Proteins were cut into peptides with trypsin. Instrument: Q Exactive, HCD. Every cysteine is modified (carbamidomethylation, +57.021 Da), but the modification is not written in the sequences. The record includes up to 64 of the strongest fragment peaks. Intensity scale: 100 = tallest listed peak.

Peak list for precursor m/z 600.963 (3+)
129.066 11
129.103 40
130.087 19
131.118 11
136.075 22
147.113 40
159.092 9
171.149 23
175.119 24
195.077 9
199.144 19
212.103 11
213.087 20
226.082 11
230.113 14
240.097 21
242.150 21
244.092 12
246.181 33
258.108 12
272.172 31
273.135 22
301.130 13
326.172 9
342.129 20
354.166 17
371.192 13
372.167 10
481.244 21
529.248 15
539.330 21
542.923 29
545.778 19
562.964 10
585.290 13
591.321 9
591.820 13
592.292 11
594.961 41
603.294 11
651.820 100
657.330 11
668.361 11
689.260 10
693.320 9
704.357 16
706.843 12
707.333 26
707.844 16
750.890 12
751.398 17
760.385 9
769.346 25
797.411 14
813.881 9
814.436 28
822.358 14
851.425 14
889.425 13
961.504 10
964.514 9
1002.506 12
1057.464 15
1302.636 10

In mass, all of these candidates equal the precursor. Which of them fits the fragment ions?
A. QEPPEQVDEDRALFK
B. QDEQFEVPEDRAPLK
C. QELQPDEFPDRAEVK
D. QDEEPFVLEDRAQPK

Pick C, QELQPDEFPDRAEVK.

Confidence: 99%
Fragment ions:
mz,ion
129.103,y1-H2O
130.087,y1-NH3
147.113,y1
213.087,internal PD
230.113,a2
240.097,b2-H2O
242.150,internal LQ
246.181,y2
258.108,b2
342.129,internal PDE
354.166,b3-NH3
371.192,b3
481.244,b4-H2O
545.778,y9++
594.961,p-H2O+++
603.294,y10++
651.820,y11++
693.320,b6-H2O
706.843,y12-H2O++
707.333,y12-NH3++
769.346,b13-H2O++
797.411,y7-NH3
814.436,y7
822.358,b7-H2O
961.504,y8
1302.636,y11